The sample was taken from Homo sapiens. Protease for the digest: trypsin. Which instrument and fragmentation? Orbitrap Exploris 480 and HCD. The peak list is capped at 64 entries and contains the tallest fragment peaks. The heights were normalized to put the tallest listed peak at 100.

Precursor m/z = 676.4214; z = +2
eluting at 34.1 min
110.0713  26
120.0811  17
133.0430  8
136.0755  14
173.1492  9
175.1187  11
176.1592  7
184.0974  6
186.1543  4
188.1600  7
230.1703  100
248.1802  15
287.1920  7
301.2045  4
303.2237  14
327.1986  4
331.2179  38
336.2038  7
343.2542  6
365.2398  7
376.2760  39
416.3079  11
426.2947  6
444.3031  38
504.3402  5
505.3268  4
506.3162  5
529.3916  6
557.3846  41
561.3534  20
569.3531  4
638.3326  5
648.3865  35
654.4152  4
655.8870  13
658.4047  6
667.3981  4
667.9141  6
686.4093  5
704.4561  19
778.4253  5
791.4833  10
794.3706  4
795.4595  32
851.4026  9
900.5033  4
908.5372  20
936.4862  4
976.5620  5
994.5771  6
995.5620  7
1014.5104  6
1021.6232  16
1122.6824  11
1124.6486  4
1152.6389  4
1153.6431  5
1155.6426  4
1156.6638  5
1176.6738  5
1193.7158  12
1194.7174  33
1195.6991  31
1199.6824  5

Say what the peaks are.
imm(F) at 120.0811 | whole tag at 230.1703 | a1 at 303.2237 | b1 at 331.2179 | y1 at 376.2760 | a2 at 416.3079 | b2-H2O at 426.2947 | b2 at 444.3031 | y2 at 504.3402 | a3 at 529.3916 | b3 at 557.3846 | y3 at 561.3534 | y4 at 648.3865 | parent-NH3++ at 667.9141 | b4 at 704.4561 | y5-NH3 at 778.4253 | b5 at 791.4833 | y5 at 795.4595 | y6 at 908.5372 | b7 at 976.5620 | y7 at 1021.6232

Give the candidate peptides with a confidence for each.
(+229.16)-TLLFSGQK(+229.16)
How sure: 99%
Competing matches: nothing close

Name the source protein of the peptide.
Prolow-density lipoprotein receptor-related protein 1 (LRP1, Q07954), residues 1735 to 1742.